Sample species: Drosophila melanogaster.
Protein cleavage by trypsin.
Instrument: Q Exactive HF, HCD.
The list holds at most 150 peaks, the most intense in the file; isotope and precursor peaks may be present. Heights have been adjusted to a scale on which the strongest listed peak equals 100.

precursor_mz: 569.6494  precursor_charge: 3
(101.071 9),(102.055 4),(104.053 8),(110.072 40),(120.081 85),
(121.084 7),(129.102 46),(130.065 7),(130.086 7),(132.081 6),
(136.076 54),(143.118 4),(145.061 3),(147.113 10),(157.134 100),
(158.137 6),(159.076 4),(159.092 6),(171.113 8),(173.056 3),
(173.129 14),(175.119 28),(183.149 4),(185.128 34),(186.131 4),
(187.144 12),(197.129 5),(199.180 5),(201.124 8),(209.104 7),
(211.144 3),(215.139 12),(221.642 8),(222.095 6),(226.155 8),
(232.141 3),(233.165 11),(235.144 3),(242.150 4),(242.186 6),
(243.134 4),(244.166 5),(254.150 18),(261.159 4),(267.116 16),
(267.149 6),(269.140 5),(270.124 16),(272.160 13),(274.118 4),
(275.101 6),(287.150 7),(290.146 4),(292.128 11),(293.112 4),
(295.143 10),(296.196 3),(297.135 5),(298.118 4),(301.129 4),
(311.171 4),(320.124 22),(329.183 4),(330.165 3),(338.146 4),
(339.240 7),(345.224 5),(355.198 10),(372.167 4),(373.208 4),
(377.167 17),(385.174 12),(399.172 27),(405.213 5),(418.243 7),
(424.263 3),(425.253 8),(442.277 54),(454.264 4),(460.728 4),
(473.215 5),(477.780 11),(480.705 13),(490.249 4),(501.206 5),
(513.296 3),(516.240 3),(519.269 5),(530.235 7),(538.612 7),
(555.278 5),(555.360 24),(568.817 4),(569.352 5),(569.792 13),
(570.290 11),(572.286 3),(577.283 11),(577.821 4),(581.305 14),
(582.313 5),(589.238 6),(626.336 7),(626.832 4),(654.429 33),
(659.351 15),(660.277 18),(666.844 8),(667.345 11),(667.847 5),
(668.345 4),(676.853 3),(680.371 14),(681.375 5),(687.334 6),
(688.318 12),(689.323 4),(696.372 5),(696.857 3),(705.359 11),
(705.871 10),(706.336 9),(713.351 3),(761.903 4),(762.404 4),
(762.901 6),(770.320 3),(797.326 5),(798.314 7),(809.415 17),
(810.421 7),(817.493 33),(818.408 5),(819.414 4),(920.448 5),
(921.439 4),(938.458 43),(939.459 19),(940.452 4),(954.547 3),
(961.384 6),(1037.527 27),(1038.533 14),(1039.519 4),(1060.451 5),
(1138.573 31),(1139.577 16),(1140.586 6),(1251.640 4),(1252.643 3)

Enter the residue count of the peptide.
15 residues.

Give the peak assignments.
157.134 a2 | 136.076 immonium Y | 938.458 y7 | 185.128 b2 | 1138.573 y9 | 175.119 y1 | 1037.527 y8 | 939.459 y7 iso1 | 254.150 internal-LGT-H2O | 809.415 y6 | 1139.577 y9 iso1 | 1038.533 y8 iso1 | 581.305 y4 | 680.371 y5 | 272.160 internal-LGT | 705.359 y12++ | 810.421 y6 iso1 | 418.243 y3 | 626.336 y10++ | 158.137 a2 iso1 | 1140.586 y9 iso2 | 762.901 y13++ iso2 | 920.448 y7-H2O | 681.375 y5 iso1 | 405.213 y6++ | 582.313 y4 iso1 | 519.269 y8++ | 290.146 y2 | 373.208 internal-GTLT | 921.439 y7-NH3 | 761.903 y13++ | 102.055 immonium E | 762.404 y13++ iso1 | 460.728 y7-H2O++ | 186.131 b2 iso1 | 676.853 y11++ | 696.857 y12-NH3++ | 330.165 internal-TVE

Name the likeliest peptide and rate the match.
AILGTLTVEEVYKDR
How sure: 0.99

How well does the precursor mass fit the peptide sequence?
Error +0.8 ppm vs. calculated m/z 569.6490.

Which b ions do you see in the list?
b2.